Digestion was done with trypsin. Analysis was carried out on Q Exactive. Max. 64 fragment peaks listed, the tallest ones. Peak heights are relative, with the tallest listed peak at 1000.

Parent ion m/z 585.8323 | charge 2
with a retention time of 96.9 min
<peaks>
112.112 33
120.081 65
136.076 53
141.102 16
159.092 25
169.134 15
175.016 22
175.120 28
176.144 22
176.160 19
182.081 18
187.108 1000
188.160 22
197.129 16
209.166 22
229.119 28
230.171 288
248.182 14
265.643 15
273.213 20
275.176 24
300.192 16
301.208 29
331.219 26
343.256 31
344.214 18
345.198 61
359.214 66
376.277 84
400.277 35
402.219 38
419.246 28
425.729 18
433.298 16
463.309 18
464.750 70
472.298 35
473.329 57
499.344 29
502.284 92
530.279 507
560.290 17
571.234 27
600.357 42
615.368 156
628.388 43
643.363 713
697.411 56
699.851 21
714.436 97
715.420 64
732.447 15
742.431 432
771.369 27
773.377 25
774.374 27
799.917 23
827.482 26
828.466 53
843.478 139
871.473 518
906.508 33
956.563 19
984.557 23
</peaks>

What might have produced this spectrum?
[TMT6plex]-DGQLVEIPA (confidence 99%)

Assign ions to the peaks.
y2 = 187.108, b4 = 643.363, b6 = 871.473, b3 = 530.279, b5 = 742.431, intact tag = 230.171, a4 = 615.368, a6 = 843.478, a5 = 714.436, a3 = 502.284, b1 = 345.198, b2 = 402.219, VE internal = 229.119, b7 = 984.557, a7 = 956.563, y3 = 300.192

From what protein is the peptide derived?
Plasma membrane ATPase 1 (PMA1, P05030), residues 185 to 193.